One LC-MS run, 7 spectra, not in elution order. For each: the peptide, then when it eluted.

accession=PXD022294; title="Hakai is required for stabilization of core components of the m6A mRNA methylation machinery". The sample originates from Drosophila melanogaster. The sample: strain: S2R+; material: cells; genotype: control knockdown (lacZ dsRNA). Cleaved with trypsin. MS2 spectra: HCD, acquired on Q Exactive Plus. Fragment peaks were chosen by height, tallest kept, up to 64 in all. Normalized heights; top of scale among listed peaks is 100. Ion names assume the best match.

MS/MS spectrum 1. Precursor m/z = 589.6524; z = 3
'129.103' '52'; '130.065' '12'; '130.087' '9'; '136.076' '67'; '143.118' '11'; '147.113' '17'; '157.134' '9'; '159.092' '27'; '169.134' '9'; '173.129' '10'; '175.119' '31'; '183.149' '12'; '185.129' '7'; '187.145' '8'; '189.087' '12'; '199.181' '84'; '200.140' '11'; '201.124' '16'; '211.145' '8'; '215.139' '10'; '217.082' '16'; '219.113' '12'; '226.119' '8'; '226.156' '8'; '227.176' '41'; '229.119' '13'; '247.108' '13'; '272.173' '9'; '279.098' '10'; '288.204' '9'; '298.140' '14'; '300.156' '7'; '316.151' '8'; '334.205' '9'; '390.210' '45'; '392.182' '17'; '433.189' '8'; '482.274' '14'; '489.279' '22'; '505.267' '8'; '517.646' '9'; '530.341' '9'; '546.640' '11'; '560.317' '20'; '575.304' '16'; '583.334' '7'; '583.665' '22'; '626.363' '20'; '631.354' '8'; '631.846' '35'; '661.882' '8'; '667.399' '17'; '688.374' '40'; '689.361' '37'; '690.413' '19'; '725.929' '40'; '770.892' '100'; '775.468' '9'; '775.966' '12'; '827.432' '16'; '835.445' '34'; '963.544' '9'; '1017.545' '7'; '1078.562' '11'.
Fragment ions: 175.119 y1 +R | 390.210 y4 +GAS | 489.279 y5 +V | 560.317 y6 +A | 631.354 y7 +A | 688.374 y8 +G | 835.445 y9 +F | 963.544 y10 +K | 482.274 y10(2+) | 1078.562 y11 +D | 575.304 y12(2+) +A | 631.846 y13(2+) +L | 770.892 y15(2+) +YD | 827.432 y16(2+) +L | 227.176 b2 +LL | 505.267 b4 +YD | 199.181 a2 | 157.134 int(LA-CO) | 185.129 int(LA) | 201.124 int(DL-CO) | 229.119 int(DL) | 279.098 int(YD) | 300.156 int(DLA) | 392.182 int(LYD) | 136.076 immonium Y
Rank 1: LLYDLADKFGAAVGASR (secure, 99%)
Elution time: 177.5 minutes

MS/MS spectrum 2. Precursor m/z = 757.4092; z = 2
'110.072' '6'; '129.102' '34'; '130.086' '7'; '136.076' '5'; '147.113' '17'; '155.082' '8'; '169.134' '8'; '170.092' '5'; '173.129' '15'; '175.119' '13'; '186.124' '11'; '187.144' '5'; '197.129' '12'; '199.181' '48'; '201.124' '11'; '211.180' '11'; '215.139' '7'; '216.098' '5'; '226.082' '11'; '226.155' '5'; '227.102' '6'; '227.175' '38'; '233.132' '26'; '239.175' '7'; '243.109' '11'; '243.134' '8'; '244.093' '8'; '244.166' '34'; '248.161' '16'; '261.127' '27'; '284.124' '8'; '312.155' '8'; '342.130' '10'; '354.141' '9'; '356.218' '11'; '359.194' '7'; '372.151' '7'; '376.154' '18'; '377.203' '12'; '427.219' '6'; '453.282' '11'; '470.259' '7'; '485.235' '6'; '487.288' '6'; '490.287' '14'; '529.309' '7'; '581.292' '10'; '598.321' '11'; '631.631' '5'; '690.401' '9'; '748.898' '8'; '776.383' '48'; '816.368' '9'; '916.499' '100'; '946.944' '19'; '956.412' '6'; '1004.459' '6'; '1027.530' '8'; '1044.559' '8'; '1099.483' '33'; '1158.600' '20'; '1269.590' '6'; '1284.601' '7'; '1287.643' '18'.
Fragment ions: 147.113 y1 +K | 248.161 y2 +T | 377.203 y3 +E | 490.287 y4 +I | 690.401 y6 +TV | 916.499 y8 +PE | 1044.559 y9 +Q | 1158.600 y10 +N | 1287.643 y11 +E | 227.175 b2 +LL | 356.218 b3 +E | 470.259 b4 +N | 598.321 b5 +Q | 129.102 y1-H2O | 130.086 y1-NH3 | 359.194 y3-H2O | 1027.530 y9-NH3 | 581.292 b5-NH3 | 199.181 a2 | 748.898 precursor-NH3(2+) | 173.129 int(TV-CO) | 201.124 int(TV) | 215.139 int(LE-CO) | 216.098 int(EN-CO) | 226.082 int(EN-H2O) | 227.102 int(PE) | 243.109 int(NQ) | 243.134 int(LE) | 244.093 int(EN) | 354.141 int(ENQ-H2O) | 372.151 int(ENQ) | 427.219 int(PETV) | 485.235 int(LENQ)
Rank 1: LLENQPETVIETK (secure, 99%)
Elution time: 106.9 minutes

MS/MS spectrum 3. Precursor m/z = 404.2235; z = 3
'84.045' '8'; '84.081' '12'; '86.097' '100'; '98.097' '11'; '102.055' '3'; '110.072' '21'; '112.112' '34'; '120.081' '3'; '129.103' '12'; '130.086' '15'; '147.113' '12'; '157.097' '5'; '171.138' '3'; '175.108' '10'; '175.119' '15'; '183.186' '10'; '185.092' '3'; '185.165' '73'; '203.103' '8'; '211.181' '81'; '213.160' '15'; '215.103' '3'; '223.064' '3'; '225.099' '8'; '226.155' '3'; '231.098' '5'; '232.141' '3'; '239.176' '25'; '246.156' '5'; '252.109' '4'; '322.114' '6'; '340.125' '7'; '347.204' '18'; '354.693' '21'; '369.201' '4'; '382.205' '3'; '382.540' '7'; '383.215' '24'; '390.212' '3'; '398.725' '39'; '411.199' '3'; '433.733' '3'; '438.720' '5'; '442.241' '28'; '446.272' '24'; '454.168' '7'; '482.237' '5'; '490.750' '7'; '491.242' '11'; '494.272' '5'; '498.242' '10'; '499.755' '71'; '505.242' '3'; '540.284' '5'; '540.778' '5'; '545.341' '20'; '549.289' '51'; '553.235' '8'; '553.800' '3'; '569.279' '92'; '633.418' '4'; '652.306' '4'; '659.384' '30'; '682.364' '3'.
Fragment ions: 175.119 y1 +R | 246.156 y2 +A | 347.204 y3 +T | 446.272 y4 +V | 545.341 y5 +V | 659.384 y6 +N | 398.725 y7(2+) +H | 442.241 y8(2+) +S | 499.755 y9(2+) +D | 549.289 y10(2+) +V | 213.160 b2 +LV | 390.212 y7-NH3(2+) | 490.750 y9-H2O(2+) | 491.242 y9-NH3(2+) | 540.284 y10-H2O(2+) | 540.778 y10-NH3(2+) | 185.165 a2 | 215.103 int(VD) | 225.099 int(SH) | 252.109 int(HN) | 322.114 int(DSH-H2O) | 340.125 int(DSH) | 454.168 int(DSHN) | 86.097 immonium L/I | 110.072 immonium H
Rank 1: LVDSHNVVTAR (secure, 99%)
Elution time: 51.6 minutes

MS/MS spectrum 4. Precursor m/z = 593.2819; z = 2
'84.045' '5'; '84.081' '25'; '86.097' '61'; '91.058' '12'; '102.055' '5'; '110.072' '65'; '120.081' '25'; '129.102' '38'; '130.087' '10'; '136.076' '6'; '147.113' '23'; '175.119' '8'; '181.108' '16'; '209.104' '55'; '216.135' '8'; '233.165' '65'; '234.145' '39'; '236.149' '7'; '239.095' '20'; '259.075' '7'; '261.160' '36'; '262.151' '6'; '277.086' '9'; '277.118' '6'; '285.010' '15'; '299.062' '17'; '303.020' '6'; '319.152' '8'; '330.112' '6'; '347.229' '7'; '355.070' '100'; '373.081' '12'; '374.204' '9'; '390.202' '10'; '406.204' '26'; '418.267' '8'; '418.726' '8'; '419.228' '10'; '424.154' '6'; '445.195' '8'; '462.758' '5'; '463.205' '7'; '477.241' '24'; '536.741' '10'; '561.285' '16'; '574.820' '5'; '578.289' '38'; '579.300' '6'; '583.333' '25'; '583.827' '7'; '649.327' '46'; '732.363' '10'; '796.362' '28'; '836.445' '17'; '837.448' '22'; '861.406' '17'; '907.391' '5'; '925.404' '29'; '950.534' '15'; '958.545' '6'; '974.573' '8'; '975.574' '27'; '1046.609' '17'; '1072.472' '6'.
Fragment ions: 175.119 y1 +R | 262.151 y2 +S | 406.204 y4 +GS | 477.241 y5 +A | 578.289 y6 +T | 649.327 y7 +A | 796.362 y8 +M(ox) | 925.404 y9 +E | 463.205 y9(2+) | 1072.472 y10 +F | 536.741 y10(2+) | 261.160 b2 +LF | 390.202 b3 +E | 732.363 y8-CH4SO | 861.406 y9-CH4SO | 907.391 y9-H2O | 233.165 a2 | 561.285 precursor-CH4SO(2+) | 424.154 int(FEM(ox)) | 84.045 immonium E-H2O | 86.097 immonium L/I | 102.055 immonium E | 120.081 immonium F
Rank 1: LFEM(ox)ATAGSSR (secure, 99%)
Elution time: 63.5 minutes

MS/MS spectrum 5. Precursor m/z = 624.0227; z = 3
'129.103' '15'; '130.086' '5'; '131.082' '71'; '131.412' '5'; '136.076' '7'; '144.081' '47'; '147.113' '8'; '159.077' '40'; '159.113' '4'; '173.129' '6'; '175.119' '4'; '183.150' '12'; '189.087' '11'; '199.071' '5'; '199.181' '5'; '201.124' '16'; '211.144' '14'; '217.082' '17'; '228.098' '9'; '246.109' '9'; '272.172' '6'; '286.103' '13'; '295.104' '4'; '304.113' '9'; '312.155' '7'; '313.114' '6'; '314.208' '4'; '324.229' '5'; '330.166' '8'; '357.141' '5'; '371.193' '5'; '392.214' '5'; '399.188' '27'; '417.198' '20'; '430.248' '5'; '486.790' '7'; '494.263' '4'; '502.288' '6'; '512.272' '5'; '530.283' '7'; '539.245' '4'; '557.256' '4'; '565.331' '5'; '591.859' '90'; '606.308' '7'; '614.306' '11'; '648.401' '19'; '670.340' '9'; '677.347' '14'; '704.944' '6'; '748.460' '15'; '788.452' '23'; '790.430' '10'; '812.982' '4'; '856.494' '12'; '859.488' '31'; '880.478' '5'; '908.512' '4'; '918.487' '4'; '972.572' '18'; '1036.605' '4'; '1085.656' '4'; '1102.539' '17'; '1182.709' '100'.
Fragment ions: 147.113 y1 +K | 788.452 y7 | 859.488 y8 +A | 430.248 y8(2+) | 972.572 y9 +L | 486.790 y9(2+) | 1085.656 y10 +L | 1182.709 y11 +P | 591.859 y11(2+) | 648.401 y12(2+) +I | 704.944 y13(2+) +L | 748.460 y14(2+) +S | 812.982 y15(2+) +E | 856.494 y16(2+) +S | 159.077 b2 +SA | 246.109 b3 +S | 129.103 y1-H2O | 130.086 y1-NH3 | 228.098 b3-H2O | 357.141 b4-H2O | 557.256 b6-H2O | 670.340 b7-H2O | 880.478 b9-H2O | 131.082 a2 | 173.129 int(SL-CO) | 183.150 int(IP-CO) | 189.087 int(SE-CO) | 199.071 int(SE-H2O) | 201.124 int(SL) | 211.144 int(IP) | 217.082 int(SE) | 286.103 int(SES-H2O) | 304.113 int(SES) | 312.155 int(ESL-H2O) | 314.208 int(SLI) | 324.229 int(LIP) | 330.166 int(ESL) | 417.198 int(SESL)
Rank 1: SASESLIPLLAGDEVLKK (secure, 99%)
Elution time: 186.4 minutes

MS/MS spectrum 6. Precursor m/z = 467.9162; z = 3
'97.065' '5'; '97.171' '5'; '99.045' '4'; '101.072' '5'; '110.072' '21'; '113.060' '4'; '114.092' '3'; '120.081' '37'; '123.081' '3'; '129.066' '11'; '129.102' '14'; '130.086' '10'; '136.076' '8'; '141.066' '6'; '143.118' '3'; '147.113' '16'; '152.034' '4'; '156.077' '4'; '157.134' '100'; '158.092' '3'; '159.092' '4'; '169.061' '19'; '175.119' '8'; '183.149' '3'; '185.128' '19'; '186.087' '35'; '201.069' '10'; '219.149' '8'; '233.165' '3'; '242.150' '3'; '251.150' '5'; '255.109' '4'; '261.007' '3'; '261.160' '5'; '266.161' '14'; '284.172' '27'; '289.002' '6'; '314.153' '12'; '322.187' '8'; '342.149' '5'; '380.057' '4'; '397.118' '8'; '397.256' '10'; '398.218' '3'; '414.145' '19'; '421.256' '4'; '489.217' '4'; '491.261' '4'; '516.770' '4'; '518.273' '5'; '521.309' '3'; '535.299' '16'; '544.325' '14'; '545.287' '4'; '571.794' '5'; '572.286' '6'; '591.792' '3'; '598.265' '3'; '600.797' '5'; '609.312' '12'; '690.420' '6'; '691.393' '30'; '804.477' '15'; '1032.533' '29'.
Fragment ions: 147.113 y1 +K | 284.172 y2 +H | 397.256 y3 +I | 544.325 y4 +F | 691.393 y5 +F | 804.477 y6 +I | 1032.533 y7 +C(nem) | 516.770 y7(2+) | 609.312 y9(2+) +GQ | 185.128 b2 +AL | 242.150 b3 +G | 598.265 b5 +QC(nem) | 129.102 y1-H2O | 130.086 y1-NH3 | 266.161 y2-H2O | 572.286 y8-NH3(2+) | 600.797 y9-NH3(2+) | 157.134 a2 | 158.092 int(GQ-CO) | 186.087 int(GQ) | 233.165 int(IF-CO) | 251.150 int(IH) | 261.160 int(IF) | 314.153 int(C(nem)I-CO) | 342.149 int(C(nem)I) | 398.218 int(FIH) | 414.145 int(GQC(nem)) | 489.217 int(C(nem)IF) | 521.309 int(IFFI) | 545.287 int(FFIH) | 101.072 immonium Q | 110.072 immonium H | 120.081 immonium F
Rank 1: ALGQC(nem)IFFIHK (secure, 99%)
Elution time: 177.3 minutes

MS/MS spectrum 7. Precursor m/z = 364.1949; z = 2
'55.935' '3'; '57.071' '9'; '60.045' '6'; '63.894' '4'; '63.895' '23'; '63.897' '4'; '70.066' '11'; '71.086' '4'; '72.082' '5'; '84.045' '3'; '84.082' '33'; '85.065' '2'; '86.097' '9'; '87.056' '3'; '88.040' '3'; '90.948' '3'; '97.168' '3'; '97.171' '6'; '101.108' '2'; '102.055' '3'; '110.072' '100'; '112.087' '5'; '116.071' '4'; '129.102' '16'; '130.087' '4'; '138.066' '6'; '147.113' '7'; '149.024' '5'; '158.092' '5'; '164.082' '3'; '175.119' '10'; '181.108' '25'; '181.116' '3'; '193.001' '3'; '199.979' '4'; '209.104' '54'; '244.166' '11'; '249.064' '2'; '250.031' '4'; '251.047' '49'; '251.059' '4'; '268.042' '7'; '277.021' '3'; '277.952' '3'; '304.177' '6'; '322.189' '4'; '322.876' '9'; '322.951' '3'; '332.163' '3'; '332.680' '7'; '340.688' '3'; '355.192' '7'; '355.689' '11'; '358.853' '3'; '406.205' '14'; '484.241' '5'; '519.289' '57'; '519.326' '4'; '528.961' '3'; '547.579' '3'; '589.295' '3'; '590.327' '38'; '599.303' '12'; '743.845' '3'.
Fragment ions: 175.119 y1 +R | 406.205 y4 +GSS | 519.289 y5 +I | 590.327 y6 +A | 209.104 b2 +HA | 322.189 b3 +I | 158.092 y1-NH3 | 304.177 b3-H2O | 181.108 a2 | 355.192 precursor-H2O(2+) | 60.045 immonium S | 86.097 immonium L/I | 110.072 immonium H | 112.087 immonium R-NH3
Rank 1: HAIGSSR (probable, 95%)
Elution time: 8.6 minutes